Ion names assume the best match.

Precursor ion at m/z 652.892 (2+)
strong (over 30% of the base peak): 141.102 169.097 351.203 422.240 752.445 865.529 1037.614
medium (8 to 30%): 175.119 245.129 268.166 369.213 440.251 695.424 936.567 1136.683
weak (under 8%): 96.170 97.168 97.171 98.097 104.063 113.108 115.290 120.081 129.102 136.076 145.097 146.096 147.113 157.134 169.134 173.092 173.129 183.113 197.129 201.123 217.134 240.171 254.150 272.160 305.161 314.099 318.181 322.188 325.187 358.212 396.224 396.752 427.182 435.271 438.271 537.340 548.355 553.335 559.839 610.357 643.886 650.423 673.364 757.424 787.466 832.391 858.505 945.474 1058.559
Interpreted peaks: y1 +R 175.119 | y2 +F 322.188 | y3 +L 435.271 | y4 +I 548.355 | y5 +F 695.424 | y6 +G 752.445 | y7 +I 865.529 | y8 +A 936.567 | y9 +T 1037.614 | y10 +V 1136.683 | b2 +(+26)-AA 169.097 | b3 +V 268.166 | b4 +T 369.213 | b5 +A 440.251 | b6 +I 553.335 | b7 +G 610.357 | b8 +F 757.424 | y2-NH3 305.161 | y10-H2O²⁺ 559.839 | b4-H2O 351.203 | b5-H2O 422.240 | a2 141.102 | a3 240.171 | parent-H2O²⁺ 643.886 | int(TA-CO) 145.097 | int(TA) 173.092 | int(VT-CO) 173.129 | int(VT-H2O) 183.113 | int(VT) 201.123 | int(AVT-H2O) 254.150 | int(AVT) 272.160 | int(IGF) 318.181 | immonium F 120.081
First choice: (+26)-AAVTAIGFILFR
ID confidence: high
Lower-ranked matches: none found
Monoisotopic mass: 1303.7652 Da; Intensity explained: 87%; Backbone bonds with an ion: 10 of 11; Protein: 26S proteasome non-ATPase regulatory subunit 1 (Rpn2, Q9V3P6); Location: 632-643; Organism: Drosophila melanogaster; Measured neutral mass: 1303.769 Da

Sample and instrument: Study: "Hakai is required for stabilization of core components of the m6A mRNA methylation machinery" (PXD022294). Origin (species): Drosophila melanogaster. Conditions of this sample: strain: S2R+; material: cells; genotype: control knockdown (lacZ dsRNA). Protease: trypsin. The instrument was Q Exactive Plus, and the fragmentation method was HCD.